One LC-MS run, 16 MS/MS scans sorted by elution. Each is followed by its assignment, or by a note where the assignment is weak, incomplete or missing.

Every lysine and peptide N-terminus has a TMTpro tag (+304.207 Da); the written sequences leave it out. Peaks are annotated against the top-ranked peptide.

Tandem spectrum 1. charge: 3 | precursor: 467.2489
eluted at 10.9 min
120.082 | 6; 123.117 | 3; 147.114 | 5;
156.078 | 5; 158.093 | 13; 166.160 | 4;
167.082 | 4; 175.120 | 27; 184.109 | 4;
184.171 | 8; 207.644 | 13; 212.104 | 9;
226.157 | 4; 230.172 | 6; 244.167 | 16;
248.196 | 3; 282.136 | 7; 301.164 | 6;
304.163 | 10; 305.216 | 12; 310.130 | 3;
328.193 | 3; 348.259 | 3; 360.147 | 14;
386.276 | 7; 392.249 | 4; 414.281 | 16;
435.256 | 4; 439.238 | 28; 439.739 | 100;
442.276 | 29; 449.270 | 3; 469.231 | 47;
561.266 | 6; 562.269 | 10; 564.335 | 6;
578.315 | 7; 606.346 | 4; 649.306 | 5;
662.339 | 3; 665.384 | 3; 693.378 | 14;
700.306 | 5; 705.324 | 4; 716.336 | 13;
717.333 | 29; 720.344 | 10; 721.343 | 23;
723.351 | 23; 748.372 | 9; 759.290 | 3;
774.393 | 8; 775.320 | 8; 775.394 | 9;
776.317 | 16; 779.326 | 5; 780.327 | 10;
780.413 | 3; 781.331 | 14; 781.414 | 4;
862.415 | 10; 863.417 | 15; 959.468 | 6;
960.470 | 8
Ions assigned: y1 (175.12), y2 (304.16), y4 (561.27), b1 (442.28), y1-NH3 (158.09), a1 (414.28), cleaved tag (305.22)
Sequences that fit:
#1 HPNSVQEER (confidence 0.90)

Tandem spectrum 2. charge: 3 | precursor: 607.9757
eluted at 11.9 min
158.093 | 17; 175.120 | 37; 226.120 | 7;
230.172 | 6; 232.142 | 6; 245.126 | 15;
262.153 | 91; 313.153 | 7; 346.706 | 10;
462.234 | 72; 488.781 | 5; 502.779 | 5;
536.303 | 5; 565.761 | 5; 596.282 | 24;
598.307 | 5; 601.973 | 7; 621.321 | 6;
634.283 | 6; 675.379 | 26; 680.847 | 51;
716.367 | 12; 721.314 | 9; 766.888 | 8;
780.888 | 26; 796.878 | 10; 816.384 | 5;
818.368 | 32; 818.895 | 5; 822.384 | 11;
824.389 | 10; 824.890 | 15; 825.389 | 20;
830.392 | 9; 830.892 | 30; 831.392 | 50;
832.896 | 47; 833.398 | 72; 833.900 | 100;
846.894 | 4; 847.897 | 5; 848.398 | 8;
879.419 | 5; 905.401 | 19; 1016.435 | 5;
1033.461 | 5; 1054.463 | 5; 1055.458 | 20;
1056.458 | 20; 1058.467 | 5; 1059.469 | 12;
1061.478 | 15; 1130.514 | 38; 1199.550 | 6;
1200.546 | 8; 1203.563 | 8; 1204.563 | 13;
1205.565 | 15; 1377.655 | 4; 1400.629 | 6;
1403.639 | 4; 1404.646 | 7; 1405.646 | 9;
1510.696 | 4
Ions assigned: y1 (175.12), y2 (262.15), y4 (462.23), y6 (634.28), y7 (721.31), y8 (818.37), y9 (905.40), y10 (1033.46), y11 (1130.51), y11^2 (565.76), b3 (536.30), b4^2 (346.71), b7^2 (502.78), b11^2 (680.85), b12^2 (716.37), b13^2 (780.89), y1-NH3 (158.09), y2-NH3 (245.13), y10-NH3 (1016.44), b4-NH3 (675.38), prec-H2O^3 (601.97), int. PQ (226.12), int. PQS (313.15)
Sequences that fit:
#1 SGSRPQSPSGDAESR (confidence 0.99)

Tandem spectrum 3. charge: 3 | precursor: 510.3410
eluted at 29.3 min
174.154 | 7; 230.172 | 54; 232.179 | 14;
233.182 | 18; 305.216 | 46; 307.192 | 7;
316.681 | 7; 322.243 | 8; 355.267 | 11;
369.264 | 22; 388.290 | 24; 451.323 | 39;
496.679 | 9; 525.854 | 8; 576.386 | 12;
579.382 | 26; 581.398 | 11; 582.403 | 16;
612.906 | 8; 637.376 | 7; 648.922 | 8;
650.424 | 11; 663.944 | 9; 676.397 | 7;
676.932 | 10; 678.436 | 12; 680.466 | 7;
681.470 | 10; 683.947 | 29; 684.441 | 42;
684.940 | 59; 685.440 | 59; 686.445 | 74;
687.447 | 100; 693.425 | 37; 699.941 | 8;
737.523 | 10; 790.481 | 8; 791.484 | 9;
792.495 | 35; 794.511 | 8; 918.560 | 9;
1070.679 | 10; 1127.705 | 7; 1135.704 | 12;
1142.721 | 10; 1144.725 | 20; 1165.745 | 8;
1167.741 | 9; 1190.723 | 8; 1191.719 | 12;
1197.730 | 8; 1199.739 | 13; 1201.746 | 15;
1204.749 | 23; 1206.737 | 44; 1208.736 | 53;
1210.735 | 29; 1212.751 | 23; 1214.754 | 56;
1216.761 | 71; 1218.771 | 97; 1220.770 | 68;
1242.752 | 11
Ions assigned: y1 (451.32), y5 (693.43), y6 (792.50), b1 (737.52), b1^2 (369.26), y5-NH3 (676.40), cleaved tag (305.22)
Sequences that fit:
#1 KVAGGGK (confidence 0.80)

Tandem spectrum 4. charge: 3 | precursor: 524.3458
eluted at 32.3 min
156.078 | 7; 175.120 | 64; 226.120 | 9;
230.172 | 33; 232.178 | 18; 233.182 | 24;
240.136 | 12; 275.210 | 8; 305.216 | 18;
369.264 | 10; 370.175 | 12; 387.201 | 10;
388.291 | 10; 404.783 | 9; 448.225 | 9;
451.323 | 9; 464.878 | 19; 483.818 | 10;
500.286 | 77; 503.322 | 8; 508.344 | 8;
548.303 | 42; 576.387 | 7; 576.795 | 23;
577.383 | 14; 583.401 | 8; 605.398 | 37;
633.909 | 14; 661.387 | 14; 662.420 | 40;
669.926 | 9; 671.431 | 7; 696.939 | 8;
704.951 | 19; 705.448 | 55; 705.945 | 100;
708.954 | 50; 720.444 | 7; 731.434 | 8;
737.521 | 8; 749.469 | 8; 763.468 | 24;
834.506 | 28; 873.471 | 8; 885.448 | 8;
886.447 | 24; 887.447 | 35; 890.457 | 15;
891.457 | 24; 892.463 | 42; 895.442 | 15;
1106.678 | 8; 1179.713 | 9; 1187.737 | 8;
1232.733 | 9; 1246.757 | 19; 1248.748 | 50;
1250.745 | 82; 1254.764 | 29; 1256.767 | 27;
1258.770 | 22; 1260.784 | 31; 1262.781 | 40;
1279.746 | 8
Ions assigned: y1 (451.32), y2 (508.34), y3 (605.40), y4 (662.42), y5 (763.47), y6 (834.51), b1 (737.52), b1^2 (369.26), b2^2 (404.78), b4^2 (483.82), cleaved tag (305.22)
Sequences that fit:
#1 KATGPGK (confidence 0.90)
Looks chimeric with: AGDLPDR (2+, m/z 524.30): y1 (175.12), y3 (387.20), y4 (500.29), b3 (548.30), b4 (661.39), b6 (873.47)

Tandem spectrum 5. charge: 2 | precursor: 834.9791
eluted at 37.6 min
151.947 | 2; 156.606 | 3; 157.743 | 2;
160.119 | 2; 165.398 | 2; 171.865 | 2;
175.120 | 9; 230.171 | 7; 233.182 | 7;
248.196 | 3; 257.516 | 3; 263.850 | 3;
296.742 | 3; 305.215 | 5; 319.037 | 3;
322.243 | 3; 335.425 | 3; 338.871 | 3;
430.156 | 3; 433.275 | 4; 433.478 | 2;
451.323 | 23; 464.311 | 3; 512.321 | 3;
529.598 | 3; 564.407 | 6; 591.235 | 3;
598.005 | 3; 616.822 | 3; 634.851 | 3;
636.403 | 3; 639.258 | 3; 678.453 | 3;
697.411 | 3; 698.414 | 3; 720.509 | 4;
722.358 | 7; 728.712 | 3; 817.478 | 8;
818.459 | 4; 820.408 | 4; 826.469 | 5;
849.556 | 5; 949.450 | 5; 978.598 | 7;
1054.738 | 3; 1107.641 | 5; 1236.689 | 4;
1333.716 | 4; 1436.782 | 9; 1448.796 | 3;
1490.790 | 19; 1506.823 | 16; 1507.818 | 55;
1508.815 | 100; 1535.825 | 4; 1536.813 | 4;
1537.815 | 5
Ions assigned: y1 (175.12), y3 (720.51), y4 (849.56), y5 (978.60), y6 (1107.64), y7 (1236.69), b1 (433.28), b4 (820.41), b5 (949.45), prec-NH3^2 (826.47), cleaved tag (305.22)
Sequences that fit:
#1 QEEEEIKR (confidence 0.90)

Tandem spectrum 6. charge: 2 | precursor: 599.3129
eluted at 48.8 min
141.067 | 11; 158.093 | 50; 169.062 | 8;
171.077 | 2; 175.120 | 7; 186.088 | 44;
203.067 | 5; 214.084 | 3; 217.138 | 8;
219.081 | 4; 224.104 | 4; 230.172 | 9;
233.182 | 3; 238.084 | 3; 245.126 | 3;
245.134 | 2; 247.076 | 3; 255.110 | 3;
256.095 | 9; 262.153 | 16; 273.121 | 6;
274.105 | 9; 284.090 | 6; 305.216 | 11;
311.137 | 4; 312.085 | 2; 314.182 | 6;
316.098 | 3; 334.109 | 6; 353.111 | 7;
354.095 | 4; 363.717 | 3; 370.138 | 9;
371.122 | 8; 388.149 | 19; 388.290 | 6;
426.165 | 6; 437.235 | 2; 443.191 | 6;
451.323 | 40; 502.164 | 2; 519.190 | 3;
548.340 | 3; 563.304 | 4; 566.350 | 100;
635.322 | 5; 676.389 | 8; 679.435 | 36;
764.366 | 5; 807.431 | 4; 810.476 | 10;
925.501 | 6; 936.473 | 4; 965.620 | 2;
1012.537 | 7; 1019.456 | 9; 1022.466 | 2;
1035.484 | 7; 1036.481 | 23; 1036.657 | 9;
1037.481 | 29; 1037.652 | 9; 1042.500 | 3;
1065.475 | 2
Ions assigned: y1 (175.12), y2 (262.15), y5 (635.32), y6 (764.37), b2 (563.30), b3 (676.39), b4 (807.43), b5 (936.47), y1-NH3 (158.09), y2-NH3 (245.13), cleaved tag (305.22)
Sequences that fit:
#1 EELMESR (confidence 0.98)

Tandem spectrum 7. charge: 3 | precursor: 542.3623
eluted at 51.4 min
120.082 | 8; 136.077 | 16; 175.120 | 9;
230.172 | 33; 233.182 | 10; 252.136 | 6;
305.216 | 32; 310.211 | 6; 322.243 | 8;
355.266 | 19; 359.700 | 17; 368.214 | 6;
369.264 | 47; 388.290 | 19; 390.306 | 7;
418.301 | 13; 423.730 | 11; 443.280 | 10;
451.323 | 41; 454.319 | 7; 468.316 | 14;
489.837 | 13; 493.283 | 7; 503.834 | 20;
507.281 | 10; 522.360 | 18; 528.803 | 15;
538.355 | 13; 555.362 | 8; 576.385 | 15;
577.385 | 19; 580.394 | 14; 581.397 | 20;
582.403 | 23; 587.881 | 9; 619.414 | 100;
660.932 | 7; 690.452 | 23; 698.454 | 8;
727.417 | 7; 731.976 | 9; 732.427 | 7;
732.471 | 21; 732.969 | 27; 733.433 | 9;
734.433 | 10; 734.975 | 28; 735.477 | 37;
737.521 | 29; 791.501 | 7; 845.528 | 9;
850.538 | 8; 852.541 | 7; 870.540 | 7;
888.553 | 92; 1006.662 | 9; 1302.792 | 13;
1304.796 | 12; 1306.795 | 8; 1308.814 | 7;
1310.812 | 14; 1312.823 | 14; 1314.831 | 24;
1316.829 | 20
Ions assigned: y1 (451.32), y2 (522.36), y3 (619.41), y3^2 (310.21), y4 (690.45), y5 (791.50), y6 (888.55), b1 (737.52), b1^2 (369.26), b3^2 (468.32), b4 (1006.66), b4^2 (503.83), b6^2 (587.88), y6-H2O (870.54), cleaved tag (305.22)
Sequences that fit:
#1 KPTAPAK (confidence 0.99)

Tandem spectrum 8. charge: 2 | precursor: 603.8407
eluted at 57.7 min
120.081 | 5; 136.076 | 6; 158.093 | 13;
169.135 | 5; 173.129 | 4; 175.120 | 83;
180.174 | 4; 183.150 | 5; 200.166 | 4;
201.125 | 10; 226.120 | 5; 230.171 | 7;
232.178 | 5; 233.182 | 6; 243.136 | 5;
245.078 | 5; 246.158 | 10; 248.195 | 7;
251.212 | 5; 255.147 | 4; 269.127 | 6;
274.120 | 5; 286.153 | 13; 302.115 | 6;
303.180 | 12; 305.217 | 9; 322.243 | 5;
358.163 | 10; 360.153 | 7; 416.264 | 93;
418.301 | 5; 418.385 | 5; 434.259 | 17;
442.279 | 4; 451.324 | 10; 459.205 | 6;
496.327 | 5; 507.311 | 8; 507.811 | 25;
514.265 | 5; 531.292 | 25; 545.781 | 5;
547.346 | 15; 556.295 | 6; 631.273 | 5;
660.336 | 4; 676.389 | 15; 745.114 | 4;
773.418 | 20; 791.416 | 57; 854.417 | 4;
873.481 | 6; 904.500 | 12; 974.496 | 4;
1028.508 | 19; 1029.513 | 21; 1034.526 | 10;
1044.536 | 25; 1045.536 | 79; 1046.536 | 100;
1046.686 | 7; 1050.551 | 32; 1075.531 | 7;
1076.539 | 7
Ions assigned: y1 (175.12), y2 (303.18), y3 (416.26), y4 (531.29), y5 (660.34), y6 (773.42), b1 (434.26), b2 (547.35), b3 (676.39), b4 (791.42), b5 (904.50), y1-NH3 (158.09), y2-NH3 (286.15), y4-NH3 (514.27), int. IE (243.14), int. ED (245.08), int. IED (358.16), cleaved tag (305.22)
Sequences that fit:
#1 EIEDLQR (confidence 0.99)

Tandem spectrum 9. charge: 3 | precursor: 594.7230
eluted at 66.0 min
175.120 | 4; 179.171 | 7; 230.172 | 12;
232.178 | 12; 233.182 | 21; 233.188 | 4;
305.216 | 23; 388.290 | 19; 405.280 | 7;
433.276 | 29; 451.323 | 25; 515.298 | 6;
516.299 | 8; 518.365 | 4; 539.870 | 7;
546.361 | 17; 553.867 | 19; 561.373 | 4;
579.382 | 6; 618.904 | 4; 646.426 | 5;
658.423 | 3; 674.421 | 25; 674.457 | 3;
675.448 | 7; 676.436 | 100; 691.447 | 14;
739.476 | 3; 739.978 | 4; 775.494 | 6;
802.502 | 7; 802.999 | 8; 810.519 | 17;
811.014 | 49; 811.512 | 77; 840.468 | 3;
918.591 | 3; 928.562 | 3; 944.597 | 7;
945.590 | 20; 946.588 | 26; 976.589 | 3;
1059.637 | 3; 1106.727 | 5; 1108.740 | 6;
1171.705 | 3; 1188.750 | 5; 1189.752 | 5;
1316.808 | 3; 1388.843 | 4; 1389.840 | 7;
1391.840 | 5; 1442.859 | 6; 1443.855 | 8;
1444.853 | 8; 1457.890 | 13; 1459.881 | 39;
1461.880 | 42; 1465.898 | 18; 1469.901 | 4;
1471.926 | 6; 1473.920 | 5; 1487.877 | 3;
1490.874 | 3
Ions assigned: y1 (451.32), y2 (579.38), y3 (676.44), y4 (1108.74), y5^2 (618.90), y6^2 (675.45), b1 (433.28), b2 (546.36), b3 (674.42), b4 (1106.73), b4^2 (553.87), y2-H2O (561.37), y3-H2O (658.42), a1 (405.28), a2 (518.37), a3 (646.43), int. LQK (674.46), cleaved tag (305.22)
Sequences that fit:
#1 QLQKPQK (confidence 0.99)

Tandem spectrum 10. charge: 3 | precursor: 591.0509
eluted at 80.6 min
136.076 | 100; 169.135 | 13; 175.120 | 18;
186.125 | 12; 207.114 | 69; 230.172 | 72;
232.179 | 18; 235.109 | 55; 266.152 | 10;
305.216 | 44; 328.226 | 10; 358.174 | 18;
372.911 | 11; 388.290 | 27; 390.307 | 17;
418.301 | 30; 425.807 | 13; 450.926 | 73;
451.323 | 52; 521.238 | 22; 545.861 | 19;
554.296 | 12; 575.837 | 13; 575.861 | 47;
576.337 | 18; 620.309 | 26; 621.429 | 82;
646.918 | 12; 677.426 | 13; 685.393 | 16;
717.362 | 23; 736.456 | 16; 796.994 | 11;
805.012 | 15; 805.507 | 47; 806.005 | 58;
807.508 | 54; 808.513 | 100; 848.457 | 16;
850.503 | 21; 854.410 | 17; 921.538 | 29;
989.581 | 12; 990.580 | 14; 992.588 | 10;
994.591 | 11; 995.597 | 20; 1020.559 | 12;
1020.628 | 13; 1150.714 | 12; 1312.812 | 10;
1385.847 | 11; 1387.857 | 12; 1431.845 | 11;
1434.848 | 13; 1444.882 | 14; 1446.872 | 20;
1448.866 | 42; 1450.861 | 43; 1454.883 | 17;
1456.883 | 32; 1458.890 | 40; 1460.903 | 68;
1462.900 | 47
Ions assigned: y1 (451.32), y3 (621.43), y4 (736.46), y5 (850.50), y6 (921.54), y7^2 (677.43), b1 (418.30), b2^2 (425.81), b5 (1150.71), b5^2 (575.86), a1 (390.31), cleaved tag (305.22)
Sequences that fit:
#1 LKANDGLK (confidence 0.99)

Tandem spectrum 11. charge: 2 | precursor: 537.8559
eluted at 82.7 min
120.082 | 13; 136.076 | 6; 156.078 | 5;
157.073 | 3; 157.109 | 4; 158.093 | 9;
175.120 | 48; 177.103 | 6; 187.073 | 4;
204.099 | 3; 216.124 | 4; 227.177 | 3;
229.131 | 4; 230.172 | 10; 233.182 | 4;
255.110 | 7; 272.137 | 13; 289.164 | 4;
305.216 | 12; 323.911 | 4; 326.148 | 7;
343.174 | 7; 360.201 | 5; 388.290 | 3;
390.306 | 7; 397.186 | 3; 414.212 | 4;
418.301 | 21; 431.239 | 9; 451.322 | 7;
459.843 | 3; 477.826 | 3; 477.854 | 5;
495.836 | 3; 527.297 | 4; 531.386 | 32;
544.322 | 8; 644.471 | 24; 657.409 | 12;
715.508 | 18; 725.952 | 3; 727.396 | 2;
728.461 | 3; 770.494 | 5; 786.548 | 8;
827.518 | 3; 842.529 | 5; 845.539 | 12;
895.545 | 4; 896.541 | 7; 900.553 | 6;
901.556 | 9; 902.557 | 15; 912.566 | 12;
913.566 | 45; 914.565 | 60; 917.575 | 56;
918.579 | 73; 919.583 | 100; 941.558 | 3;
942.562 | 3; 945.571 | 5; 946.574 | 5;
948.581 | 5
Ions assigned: y1 (175.12), y2 (289.16), y3 (360.20), y4 (431.24), y4^2 (216.12), y5 (544.32), y6 (657.41), b1 (418.30), b2 (531.39), b3 (644.47), b4 (715.51), b5 (786.55), y1-H2O (157.11), y1-NH3 (158.09), y2-NH3 (272.14), y3-NH3 (343.17), y4-NH3 (414.21), y5-NH3 (527.30), a1 (390.31), cleaved tag (305.22)
Sequences that fit:
#1 LILAANR (confidence 0.99)

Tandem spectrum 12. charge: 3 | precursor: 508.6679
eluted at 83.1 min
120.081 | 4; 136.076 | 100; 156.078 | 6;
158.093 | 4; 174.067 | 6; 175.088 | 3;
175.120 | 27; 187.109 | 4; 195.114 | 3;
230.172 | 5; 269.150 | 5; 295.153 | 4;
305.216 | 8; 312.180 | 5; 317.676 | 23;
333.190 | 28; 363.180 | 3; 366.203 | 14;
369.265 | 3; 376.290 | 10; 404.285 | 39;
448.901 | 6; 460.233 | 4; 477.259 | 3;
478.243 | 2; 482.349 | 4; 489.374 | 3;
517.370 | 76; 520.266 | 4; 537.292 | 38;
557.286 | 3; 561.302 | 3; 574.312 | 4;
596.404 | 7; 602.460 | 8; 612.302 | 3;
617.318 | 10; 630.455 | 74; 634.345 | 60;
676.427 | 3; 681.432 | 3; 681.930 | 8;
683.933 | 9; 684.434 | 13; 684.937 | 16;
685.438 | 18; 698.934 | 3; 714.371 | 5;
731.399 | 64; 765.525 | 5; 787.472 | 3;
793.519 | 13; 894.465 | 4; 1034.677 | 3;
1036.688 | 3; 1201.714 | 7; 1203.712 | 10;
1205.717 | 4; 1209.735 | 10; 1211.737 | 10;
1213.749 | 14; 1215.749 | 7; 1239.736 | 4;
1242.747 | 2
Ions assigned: y1 (175.12), y3 (333.19), y5 (561.30), y7 (787.47), b1^2 (369.27), b3^2 (482.35), b5^2 (596.40), y1-NH3 (158.09), cleaved tag (305.22)
Sequences that fit:
#1 KLILDSAR (confidence 0.90)

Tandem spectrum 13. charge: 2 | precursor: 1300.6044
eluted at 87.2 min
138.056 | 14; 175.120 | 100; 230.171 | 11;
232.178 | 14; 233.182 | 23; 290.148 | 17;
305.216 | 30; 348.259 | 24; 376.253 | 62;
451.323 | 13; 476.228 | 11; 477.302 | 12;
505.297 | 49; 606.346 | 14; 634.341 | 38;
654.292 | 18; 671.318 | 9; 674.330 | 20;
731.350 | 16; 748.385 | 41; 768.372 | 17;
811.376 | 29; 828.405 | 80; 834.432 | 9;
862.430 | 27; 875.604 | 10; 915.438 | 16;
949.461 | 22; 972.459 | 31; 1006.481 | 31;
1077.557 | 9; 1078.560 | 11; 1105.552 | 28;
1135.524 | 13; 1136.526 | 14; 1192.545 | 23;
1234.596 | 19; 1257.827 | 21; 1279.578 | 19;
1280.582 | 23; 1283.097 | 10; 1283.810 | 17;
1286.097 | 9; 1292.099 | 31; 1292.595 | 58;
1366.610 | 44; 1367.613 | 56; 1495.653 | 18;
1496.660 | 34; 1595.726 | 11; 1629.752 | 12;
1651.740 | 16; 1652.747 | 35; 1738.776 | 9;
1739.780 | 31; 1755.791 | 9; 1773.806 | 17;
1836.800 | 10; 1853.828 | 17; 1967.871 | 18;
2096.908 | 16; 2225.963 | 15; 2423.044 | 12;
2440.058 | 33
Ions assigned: y1 (175.12), y2 (290.15), y3 (476.23), y5 (674.33), y6 (731.35), y7 (828.41), y8 (915.44), y9 (972.46), y10 (1135.52), y11 (1192.55), y12 (1279.58), y13 (1366.61), y14 (1495.65), y16 (1651.74), y17 (1738.78), b1 (376.25), b2 (505.30), b3 (634.34), b4 (748.39), b5 (862.43), b6 (949.46), b7 (1006.48), b8 (1105.55), b9 (1234.60), y7-NH3 (811.38), a1 (348.26), a2 (477.30), a3 (606.35), a5 (834.43), a8 (1077.56), prec-NH3^2 (1292.10), int. PGPTWD (654.29), cleaved tag (305.22), a8+i (1078.56), y10+i (1136.53), y12+i (1280.58), prec-NH3^2+i (1292.60), y13+i (1367.61)
Sequences that fit:
#1 AEENNSGVESSGYGSPGPTWDR (confidence 0.99)

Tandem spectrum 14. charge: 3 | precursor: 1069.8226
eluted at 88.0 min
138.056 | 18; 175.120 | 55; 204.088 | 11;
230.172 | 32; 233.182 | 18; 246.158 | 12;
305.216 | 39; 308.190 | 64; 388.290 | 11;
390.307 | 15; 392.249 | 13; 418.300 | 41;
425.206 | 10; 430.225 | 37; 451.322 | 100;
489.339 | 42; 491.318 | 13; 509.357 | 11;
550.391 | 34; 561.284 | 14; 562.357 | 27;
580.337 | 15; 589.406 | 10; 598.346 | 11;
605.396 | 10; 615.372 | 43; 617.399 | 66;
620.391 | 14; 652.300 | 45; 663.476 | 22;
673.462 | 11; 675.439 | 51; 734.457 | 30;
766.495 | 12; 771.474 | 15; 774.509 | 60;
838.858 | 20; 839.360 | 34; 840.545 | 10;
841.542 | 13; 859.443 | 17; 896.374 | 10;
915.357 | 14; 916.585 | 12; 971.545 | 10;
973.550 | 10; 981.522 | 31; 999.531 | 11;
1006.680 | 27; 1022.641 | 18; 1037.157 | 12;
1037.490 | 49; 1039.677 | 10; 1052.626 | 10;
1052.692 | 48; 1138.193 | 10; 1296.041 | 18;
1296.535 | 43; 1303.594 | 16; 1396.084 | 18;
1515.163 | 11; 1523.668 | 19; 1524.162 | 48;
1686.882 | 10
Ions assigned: y1 (175.12), y6 (615.37), y6^2 (308.19), y8 (859.44), y8^2 (430.23), y12 (1303.59), y12^2 (652.30), y15^2 (838.86), y16^2 (896.37), y25^2 (1296.04), b1 (418.30), b2 (489.34), b3 (617.40), b5 (771.47), y6-NH3 (598.35), b8-NH3 (999.53), a1 (390.31), a3 (589.41), cleaved tag (305.22), y15^2+i (839.36), y25^2+i (1296.54)
Sequences that fit:
#1 LAQPGMGGAEAEDEEDAEEDEDAAAARR (confidence 0.90)

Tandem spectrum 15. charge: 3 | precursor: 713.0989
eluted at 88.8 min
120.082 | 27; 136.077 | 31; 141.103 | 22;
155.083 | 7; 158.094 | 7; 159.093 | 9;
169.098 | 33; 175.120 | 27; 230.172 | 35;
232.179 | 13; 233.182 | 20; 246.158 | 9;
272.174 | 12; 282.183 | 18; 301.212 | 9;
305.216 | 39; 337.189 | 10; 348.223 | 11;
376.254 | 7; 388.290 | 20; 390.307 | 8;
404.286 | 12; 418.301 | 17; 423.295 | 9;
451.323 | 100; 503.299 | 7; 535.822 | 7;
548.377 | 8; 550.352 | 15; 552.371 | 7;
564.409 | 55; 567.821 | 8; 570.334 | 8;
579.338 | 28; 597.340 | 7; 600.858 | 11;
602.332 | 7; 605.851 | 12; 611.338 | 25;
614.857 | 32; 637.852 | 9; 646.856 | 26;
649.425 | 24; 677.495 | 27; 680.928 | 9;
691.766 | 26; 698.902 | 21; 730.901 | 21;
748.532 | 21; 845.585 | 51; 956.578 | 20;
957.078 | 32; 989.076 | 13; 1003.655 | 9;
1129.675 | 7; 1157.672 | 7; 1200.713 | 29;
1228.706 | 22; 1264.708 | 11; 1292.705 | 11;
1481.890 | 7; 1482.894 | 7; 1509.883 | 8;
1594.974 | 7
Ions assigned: y1 (451.32), y2 (564.41), y3 (677.50), y4 (748.53), y5 (845.59), y5^2 (423.30), y7 (1003.66), b7^2 (567.82), b8^2 (611.34), b9 (1292.71), b9^2 (646.86), b11^2 (730.90), b8-CH4SO (1157.67), b8-H2O^2 (602.33), b9-CH4SO (1228.71), b9-H2O^2 (637.85), b12-CH4SO (1509.88), a9 (1264.71), prec-CH4SO^3 (691.77), int. PAL (282.18), cleaved tag (305.22)
Sequences that fit:
#1 RPQSM(ox)LTSAPALLK (confidence 0.99)

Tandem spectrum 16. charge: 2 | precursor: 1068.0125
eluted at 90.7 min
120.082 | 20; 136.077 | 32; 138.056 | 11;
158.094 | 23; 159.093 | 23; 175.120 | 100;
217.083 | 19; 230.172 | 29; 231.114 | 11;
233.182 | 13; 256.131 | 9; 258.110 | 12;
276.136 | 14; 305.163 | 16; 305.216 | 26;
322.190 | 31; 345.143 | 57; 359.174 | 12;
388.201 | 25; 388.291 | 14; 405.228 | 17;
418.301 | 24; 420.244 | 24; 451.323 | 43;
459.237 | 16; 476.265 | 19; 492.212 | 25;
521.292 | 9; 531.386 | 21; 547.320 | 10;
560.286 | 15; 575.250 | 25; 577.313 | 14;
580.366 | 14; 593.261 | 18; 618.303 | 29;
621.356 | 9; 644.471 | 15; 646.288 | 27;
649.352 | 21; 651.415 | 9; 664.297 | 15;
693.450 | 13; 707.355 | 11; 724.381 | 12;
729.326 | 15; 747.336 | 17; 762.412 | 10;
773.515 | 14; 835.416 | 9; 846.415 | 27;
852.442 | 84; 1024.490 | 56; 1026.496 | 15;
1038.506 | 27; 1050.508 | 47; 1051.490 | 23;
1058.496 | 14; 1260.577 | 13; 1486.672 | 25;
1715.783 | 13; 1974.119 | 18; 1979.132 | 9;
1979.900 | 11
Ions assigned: y1 (175.12), y4 (618.30), y6 (846.42), y8 (1058.50), y10 (1260.58), y12 (1486.67), y14 (1715.78), b1 (420.24), b2 (521.29), b3 (649.35), y1-NH3 (158.09), a3 (621.36), imm W (159.09), cleaved tag (305.22)
Sequences that fit:
#1 DTQPEAMPDLDEQWR (confidence 0.99)

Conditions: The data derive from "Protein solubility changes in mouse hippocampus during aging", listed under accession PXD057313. The sample was taken from Mus musculus. Hippocampal tissue fractions run on short gels, in-gel trypsin digestion, TMT18-plex labelling, pooled, basic pH RP fractionation, nano C18 90 min gradient LC-MS/MS on Orbitrap Exploris 480, data-dependent HCD. Peptides were generated by digestion with trypsin. Tandem mass spectra were obtained on Orbitrap Exploris 480 by means of HCD fragmentation.